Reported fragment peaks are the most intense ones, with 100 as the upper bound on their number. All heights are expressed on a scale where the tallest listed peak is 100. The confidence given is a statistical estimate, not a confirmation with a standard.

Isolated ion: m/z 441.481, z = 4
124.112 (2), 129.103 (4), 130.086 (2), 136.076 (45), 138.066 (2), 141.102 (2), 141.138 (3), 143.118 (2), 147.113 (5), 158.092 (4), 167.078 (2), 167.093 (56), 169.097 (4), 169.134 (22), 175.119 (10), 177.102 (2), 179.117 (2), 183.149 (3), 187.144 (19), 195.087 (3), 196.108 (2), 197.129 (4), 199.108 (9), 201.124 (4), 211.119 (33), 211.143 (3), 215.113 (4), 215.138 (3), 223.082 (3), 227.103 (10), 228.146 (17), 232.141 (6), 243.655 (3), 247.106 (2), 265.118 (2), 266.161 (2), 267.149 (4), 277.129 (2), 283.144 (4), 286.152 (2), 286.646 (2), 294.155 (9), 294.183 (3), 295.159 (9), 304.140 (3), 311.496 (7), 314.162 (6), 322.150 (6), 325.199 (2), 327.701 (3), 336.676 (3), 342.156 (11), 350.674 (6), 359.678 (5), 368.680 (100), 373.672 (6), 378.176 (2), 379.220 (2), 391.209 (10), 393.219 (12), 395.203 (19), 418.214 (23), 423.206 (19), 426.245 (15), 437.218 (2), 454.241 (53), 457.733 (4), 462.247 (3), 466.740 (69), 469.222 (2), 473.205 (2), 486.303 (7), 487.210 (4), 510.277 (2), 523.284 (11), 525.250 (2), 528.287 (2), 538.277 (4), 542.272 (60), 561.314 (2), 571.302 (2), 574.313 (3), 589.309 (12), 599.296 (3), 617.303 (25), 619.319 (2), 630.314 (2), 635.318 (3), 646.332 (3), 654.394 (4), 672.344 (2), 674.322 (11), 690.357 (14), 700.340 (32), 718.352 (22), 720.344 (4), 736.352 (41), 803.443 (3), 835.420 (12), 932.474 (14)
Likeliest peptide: ARPEYTLPVH[Carbamidomethyl]FYGR (90%)
Modified residues: carbamidomethylation on H10
Molecular formula: C82H119N23O21
Monoisotopic mass: 1761.8951 Da
Share of listed intensity explained: 76%
Assignments: 368.680 y5(2+) | 466.740 y7(2+) | 542.272 y4 | 454.241 b4 | 136.076 imm Y | 736.352 y5 | 211.119 b2-NH3 | 700.340 b6-H2O | 617.303 b5 | 418.214 y6(2+) | 718.352 b6 | 169.134 int. PV-CO | 187.144 int. TL-CO | 395.203 y3 | 228.146 b2 | 426.245 a4 | 690.357 a6 | 932.474 y7 | 835.420 y6 | 589.309 a5 | 342.156 int. H[Carbamidomethyl]F | 523.284 y8(2+) | 391.209 int. PVH[Carbamidomethyl] | 175.119 y1 | 227.103 int. PE | 294.155 int. VH[Carbamidomethyl] | 199.108 int. PE-CO | 311.496 y7(3+) | 350.674 b6-H2O(2+) | 314.162 int. H[Carbamidomethyl]F-CO | 232.141 y2 | 359.678 b6(2+) | 158.092 y1-NH3 | 197.129 int. PV | 538.277 int. PVH[Carbamidomethyl]F | 215.113 y2-NH3 | 646.332 y10-H2O(2+) | 215.138 int. TL | 211.143 int. LP | 183.149 int. LP-CO | 599.296 b5-H2O | 378.176 y3-NH3 | 247.106 int. YT-H2O | 266.161 int. VH[Carbamidomethyl]-CO | 325.199 b3 | 265.118 int. YT | 525.250 y4-NH3

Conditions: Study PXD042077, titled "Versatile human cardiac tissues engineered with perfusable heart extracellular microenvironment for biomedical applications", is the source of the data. Sample from Sus scrofa domesticus. The digest was prepared with trypsin. Peptides were fragmented with HCD and the spectra were recorded on Q Exactive HF.